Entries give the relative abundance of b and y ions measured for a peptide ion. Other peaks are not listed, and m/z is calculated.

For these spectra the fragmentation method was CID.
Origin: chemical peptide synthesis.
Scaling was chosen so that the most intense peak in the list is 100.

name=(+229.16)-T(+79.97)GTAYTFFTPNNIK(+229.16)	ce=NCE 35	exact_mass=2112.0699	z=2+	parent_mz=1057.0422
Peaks
(1737.809 7) = b13
(1702.900 26) = y13
(1645.879 2) = y12
(1624.725 2) = b12
(1544.831 11) = y11
(1510.682 1) = b11
(1473.794 19) = y10
(1310.731 31) = y9
(1299.586 2) = b9
(1209.683 27) = y8
(1198.538 16) = b8
(1062.615 15) = y7
(915.546 45) = y6
(904.401 1) = b6
(814.498 100) = y5
(803.354 14) = b5
(717.446 4) = y4
(640.290 5) = b4
(603.403 8) = y3
(569.253 3) = b3
(489.360 7) = y2
(468.206 1) = b2
(411.184 11) = b1
(376.276 18) = y1
$$$$

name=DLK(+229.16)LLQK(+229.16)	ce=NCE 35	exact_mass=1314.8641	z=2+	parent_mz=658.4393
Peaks
(1087.760 23) = y5
(940.603 64) = b6
(812.544 79) = b5
(730.502 55) = y4
(699.460 91) = b4
(617.418 100) = y3
(586.376 79) = b3
(544.384 34) = y5 2+
(504.334 80) = y2
(376.276 82) = y1
(229.118 4) = b2
$$$$

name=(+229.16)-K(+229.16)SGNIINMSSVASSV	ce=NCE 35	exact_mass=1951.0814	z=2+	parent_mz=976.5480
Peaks
(1589.909 2) = b11
(1490.840 3) = b10
(1403.808 4) = b9
(1365.668 1) = y14
(1316.776 10) = b8
(1185.736 10) = b7
(1107.571 3) = y11
(1071.693 22) = b6
(994.487 1) = y10
(958.609 42) = b5
(918.008 41) = b14 2+
(881.403 3) = y9
(874.492 50) = b13 2+
(845.525 12) = b4
(830.976 100) = b12 2+
(795.458 44) = b11 2+
(767.360 4) = y8
(745.924 52) = b10 2+
(731.482 9) = b3
(702.408 31) = b9 2+
(674.460 4) = b2
(658.892 26) = b8 2+
(636.320 1) = y7
(593.371 27) = b7 2+
(587.428 7) = b1
(549.288 1) = y6
$$$$

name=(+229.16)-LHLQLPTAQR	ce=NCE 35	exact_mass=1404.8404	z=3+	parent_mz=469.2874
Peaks
(834.540 8) = b5
(813.458 3) = y7
(721.456 5) = b4
(685.399 18) = y6
(616.372 2) = b9 2+
(593.397 12) = b3
(572.315 80) = y5
(480.313 18) = b2
(475.262 5) = y4
(417.774 43) = b5 2+
(407.233 1) = y7 2+
(374.215 3) = y3
(361.232 100) = b4 2+
(343.254 5) = b1
(297.202 5) = b3 2+
(286.661 20) = y5 2+
(240.660 1) = b2 2+
(175.119 2) = y1
$$$$

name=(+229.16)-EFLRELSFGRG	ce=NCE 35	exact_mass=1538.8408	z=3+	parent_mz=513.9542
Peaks
(904.509 10) = b5
(765.389 57) = y7
(654.861 87) = b9 2+
(636.346 70) = y6
(626.350 60) = b8 2+
(619.365 47) = b3
(591.325 100) = y10 2+
(552.816 33) = b7 2+
(523.262 77) = y5
(506.281 47) = b2
(461.249 23) = y8 2+
(452.758 63) = b5 2+
(436.230 47) = y4
(388.237 77) = b4 2+
(383.198 13) = y7 2+
(359.213 37) = b1
(289.162 13) = y3
(262.135 3) = y5 2+
$$$$

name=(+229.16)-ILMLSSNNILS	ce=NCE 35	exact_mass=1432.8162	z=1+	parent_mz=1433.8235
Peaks
(1328.781 81) = b10
(1215.697 100) = b9
(1102.613 65) = b8
(988.570 15) = b7
(874.527 6) = b6
(787.495 17) = b5
(700.463 25) = b4
(587.379 20) = b3
(456.338 8) = b2
$$$$

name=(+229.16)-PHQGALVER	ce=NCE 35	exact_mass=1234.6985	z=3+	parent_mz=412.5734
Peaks
(772.431 6) = y7
(720.399 5) = b5
(649.362 2) = b4
(644.373 71) = y6
(592.340 2) = b3
(587.351 21) = y5
(531.301 17) = b8 2+
(516.314 42) = y4
(466.779 10) = b7 2+
(464.282 100) = b2
(455.249 2) = y8 2+
(417.245 10) = b6 2+
(403.230 66) = y3
(386.719 18) = y7 2+
(360.703 83) = b5 2+
(327.223 3) = b1
(325.185 85) = b4 2+
(322.690 5) = y6 2+
(304.162 23) = y2
(296.674 77) = b3 2+
(294.179 2) = y5 2+
(258.661 3) = y4 2+
(232.645 21) = b2 2+
(175.119 14) = y1
$$$$

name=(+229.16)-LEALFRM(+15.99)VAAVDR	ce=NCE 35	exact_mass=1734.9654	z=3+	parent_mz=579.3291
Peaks
(781.434 100) = b12 2+
(656.418 14) = b4
(632.845 14) = y11 2+
(531.289 14) = y5
(472.297 14) = b2
(175.119 14) = y1
$$$$

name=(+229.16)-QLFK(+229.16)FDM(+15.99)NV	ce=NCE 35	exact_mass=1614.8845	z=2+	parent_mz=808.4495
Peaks
(1258.670 3) = y8
(1237.734 3) = b6
(1145.586 3) = y7
(998.518 3) = y6
(975.639 2) = b4
(749.910 20) = b8 2+
(692.889 6) = b7 2+
(619.371 100) = b6 2+
(618.381 8) = b3
(561.857 5) = b5 2+
(488.323 4) = b4 2+
(471.313 3) = b2
(358.229 6) = b1
$$$$

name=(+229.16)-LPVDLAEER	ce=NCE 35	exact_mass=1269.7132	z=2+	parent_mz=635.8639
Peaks
(1096.609 11) = b8
(967.566 37) = b7
(928.473 100) = y8
(838.524 10) = b6
(831.421 1) = y7
(767.486 9) = b5
(732.352 3) = y6
(654.402 82) = b4
(617.325 92) = y5
(539.375 3) = b3
(504.241 2) = y4
(464.740 1) = y8 2+
(440.307 1) = b2
(343.254 47) = b1
(304.162 30) = y2
$$$$

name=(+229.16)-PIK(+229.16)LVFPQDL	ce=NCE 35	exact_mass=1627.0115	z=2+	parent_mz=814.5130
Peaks
(1188.719 2) = y8
(1156.786 49) = b6
(1009.717 37) = b5
(910.649 9) = b4
(797.565 6) = b3
(748.966 100) = b9 2+
(718.377 3) = y6
(691.452 18) = b8 2+
(651.405 1) = y9 2+
(627.423 5) = b7 2+
(619.309 16) = y5
(578.897 41) = b6 2+
(505.362 28) = b5 2+
(472.240 20) = y4
(440.307 2) = b2
$$$$

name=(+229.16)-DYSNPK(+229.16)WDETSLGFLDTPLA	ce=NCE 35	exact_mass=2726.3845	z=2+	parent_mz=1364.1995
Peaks
(1894.959 2) = b12
(1694.843 2) = b10
(1593.795 2) = b9
(1464.752 9) = b8
(1349.725 2) = b7
(1263.647 5) = y12
(1214.607 27) = b17 2+
(1164.083 100) = b16 2+
(1106.570 15) = b15 2+
(1050.028 16) = b14 2+
(976.494 8) = b13 2+
(947.983 3) = b12 2+
(946.524 1) = y9
(891.441 3) = b11 2+
(709.335 5) = b4
(595.292 1) = b3
$$$$

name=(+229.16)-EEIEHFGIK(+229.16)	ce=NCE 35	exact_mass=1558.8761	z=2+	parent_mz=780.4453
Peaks
(1201.678 18) = y8
(1184.615 34) = b8
(1072.635 42) = y7
(1071.531 24) = b7
(1014.509 44) = b6
(959.551 39) = y6
(867.441 62) = b5
(830.509 86) = y5
(730.382 100) = b4
(693.450 78) = y4
(601.339 38) = b3
(592.811 4) = b8 2+
(546.381 78) = y3
(536.269 7) = b7 2+
(489.360 22) = y2
(488.255 59) = b2
(434.224 3) = b5 2+
(415.758 2) = y5 2+
(376.276 52) = y1
(359.213 22) = b1
$$$$